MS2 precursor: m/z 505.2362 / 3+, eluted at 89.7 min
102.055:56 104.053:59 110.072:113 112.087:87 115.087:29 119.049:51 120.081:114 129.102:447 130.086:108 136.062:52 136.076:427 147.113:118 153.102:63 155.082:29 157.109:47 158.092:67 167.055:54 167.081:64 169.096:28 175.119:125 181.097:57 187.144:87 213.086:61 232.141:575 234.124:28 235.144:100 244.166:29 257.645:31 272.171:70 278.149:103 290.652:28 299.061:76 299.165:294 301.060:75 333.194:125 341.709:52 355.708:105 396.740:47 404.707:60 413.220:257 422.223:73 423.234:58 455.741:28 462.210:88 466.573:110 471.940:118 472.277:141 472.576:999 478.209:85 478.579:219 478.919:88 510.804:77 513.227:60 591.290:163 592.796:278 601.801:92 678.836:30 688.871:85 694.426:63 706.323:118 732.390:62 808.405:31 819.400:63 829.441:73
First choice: RRSNT[Phospho]LDIMDGR, probability 0.75 or RRS[Phospho]NTLDIMDGR, probability 0.20
The fragments leave the site open.
Species: Homo sapiens | Neutral mass: 1512.687 Da
Fragment matches (first sequence):
y1: 175.119
y2: 232.141
y4: 478.209
y5: 591.290
y6: 706.323
y7: 819.400
b2++: 157.109
b4++: 257.645
b7++: 462.210
y1-NH3: 158.092
b5-H3PO4++: 299.165
b6-H3PO4++: 355.708
b7-H3PO4++: 413.220
b10-H3PO4++: 592.796
parent-H3PO4+++: 472.576
imm M: 104.053
imm R-NH3: 112.087

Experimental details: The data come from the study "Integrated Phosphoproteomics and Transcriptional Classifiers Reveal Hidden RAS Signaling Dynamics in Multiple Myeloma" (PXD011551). Species sampled: Homo sapiens. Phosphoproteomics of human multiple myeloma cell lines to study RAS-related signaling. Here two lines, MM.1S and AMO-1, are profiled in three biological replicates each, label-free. Experimental condition: health: multiple myeloma; strain: MM.1S; extract: phosphopeptide enrichment (Fe3+-IMAC). Enzymatic digestion was performed using trypsin. The spectra come from Q Exactive Plus, and fragmentation was by HCD.